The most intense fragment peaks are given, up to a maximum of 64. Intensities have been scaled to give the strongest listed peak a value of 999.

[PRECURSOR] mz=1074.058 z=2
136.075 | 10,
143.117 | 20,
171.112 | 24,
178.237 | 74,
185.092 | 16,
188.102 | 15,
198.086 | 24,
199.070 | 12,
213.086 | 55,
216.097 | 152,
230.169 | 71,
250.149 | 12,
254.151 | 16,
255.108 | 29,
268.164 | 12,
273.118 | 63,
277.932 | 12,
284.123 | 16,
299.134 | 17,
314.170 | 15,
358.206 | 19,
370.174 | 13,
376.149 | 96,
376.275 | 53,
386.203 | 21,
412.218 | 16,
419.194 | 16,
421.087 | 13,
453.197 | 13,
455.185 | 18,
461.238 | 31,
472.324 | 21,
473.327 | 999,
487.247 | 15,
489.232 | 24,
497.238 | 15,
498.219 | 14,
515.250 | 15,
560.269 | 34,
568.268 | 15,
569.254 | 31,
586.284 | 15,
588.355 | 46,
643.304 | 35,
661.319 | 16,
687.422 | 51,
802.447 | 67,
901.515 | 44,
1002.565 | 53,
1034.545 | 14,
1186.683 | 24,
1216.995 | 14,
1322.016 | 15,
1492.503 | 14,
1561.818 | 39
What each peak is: y(1) = 376.28 | y(2) = 473.33 | y(3) = 588.36 | y(4) = 687.42 | y(5) = 802.45 | y(6) = 901.52 | y(7) = 1002.57 | y(9) = 1186.68 | y(12) = 1561.82 | b(2) = 216.10 | b(3) = 273.12 | b(4) = 386.20 | b(6) = 586.28 | b(2)-H2O = 198.09 | b(2)-NH3 = 199.07 | b(3)-H2O = 255.11 | b(5)-H2O = 497.24 | b(5)-NH3 = 498.22 | b(6)-H2O = 568.27 | b(6)-NH3 = 569.25 | a(2) = 188.10 | a(4) = 358.21 | GI-CO internal = 143.12 | GI internal = 171.11 | PD-CO internal = 185.09 | PD internal = 213.09 | APD internal = 284.12 | IEA internal = 314.17 | PDY internal = 376.15 | PDYL internal = 489.23 | PDYLA internal = 560.27 | PDYLAT internal = 661.32 | imm. Y = 136.08 | intact tag = 230.17
Best hit: NTGIEAPDYLATVDVDPK[TMT6plex] (near certain)
Modifications: a TMT 6/10/11-plex tag on K18 | Formula: C92[13C]4H152N21[15N]O33 | Calculated monoisotopic mass: 2146.0997 Da | Matched intensity: 84% | Bonds covered: 12 of 17 | Protein's organism: Felis catus | Order not shown by the fragments: N1-T2, E5-A6, P7-Y9, L10-A11

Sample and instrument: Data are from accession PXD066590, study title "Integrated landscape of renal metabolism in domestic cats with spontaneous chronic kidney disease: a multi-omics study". Sample source (organism): Felis catus. Sample conditions: material: kidney cortex. Digestion of the proteins employed trypsin. The data come from Orbitrap Fusion Lumos.